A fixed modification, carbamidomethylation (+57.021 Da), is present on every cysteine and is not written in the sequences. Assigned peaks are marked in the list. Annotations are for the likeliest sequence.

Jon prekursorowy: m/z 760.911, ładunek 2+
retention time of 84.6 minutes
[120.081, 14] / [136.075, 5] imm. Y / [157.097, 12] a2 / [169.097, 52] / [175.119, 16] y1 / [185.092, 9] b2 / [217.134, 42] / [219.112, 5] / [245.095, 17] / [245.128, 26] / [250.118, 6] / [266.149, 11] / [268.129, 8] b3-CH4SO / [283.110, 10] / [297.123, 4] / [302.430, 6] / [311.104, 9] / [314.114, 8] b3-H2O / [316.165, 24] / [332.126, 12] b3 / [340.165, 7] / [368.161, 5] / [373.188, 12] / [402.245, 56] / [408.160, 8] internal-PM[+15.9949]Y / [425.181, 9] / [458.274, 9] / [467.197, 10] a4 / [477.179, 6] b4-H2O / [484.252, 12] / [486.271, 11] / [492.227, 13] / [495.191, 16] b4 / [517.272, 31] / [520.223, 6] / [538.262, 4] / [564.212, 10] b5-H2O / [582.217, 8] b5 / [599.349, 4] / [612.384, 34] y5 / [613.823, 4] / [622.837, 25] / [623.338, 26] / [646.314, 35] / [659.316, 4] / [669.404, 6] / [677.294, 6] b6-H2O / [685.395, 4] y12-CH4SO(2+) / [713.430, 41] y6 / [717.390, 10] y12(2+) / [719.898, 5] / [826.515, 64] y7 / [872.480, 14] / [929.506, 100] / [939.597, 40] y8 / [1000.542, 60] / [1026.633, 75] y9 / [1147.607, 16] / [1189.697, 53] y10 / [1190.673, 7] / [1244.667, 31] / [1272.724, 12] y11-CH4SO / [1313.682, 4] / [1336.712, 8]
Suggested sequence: SPM[+15.9949]YSIITPNILR
Assignment confidence: confident, 99%
Modified residues: oxidation on M3; Cleavages seen: 9 of 12; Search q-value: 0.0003; Source protein: Complement C3 (C3, P01024); Position in protein: 23-35; Species: Homo sapiens; Neutral mass: 1519.807 Da; Cleavage: one end was not made by the enzyme

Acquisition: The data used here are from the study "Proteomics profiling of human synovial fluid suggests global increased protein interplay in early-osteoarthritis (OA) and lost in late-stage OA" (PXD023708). Origin (species): Homo sapiens. Sample conditions: material: synovial fluid; clinical group: knee osteoarthritis. Digestion enzyme: trypsin. How were the spectra acquired? On Q Exactive HF-X, using HCD.